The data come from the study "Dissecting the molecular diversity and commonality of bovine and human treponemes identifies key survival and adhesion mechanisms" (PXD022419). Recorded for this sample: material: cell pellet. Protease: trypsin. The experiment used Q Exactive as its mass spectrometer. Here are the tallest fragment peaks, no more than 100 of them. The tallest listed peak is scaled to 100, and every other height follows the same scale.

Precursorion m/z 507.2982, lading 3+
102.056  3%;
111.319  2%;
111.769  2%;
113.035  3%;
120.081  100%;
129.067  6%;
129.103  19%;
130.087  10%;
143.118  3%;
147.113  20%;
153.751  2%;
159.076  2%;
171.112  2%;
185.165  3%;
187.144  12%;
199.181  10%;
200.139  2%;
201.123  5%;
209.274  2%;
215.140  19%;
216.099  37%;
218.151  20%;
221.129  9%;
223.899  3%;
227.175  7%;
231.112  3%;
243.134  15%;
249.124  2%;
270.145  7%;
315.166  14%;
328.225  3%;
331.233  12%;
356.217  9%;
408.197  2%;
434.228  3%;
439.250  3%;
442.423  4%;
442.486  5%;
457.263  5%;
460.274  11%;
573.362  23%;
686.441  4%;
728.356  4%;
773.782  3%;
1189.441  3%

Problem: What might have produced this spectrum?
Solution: TNVLGTFTLLEIAK
Estimated probability: 99%
Other contenders: none close

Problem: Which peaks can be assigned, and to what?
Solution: immonium F = 120.08, b2 = 216.10, y5 = 573.36, y1 = 147.11, y2 = 218.15, y1-H2O = 129.10, internal TL = 215.14, internal LE = 243.13, b3 = 315.17, internal TL-CO = 187.14, y3 = 331.23, y4 = 460.27, internal LL-CO = 199.18, y1-NH3 = 130.09, internal LLE = 356.22, internal TF-CO = 221.13, internal LL = 227.18, y2-NH3 = 201.12, internal TLLE = 457.26, y6 = 686.44, internal TLL = 328.23, internal LG-CO = 143.12, internal TF-H2O = 231.11, immonium E = 102.06, internal GT = 159.08, internal TF = 249.12, y2-H2O = 200.14, internal LG = 171.11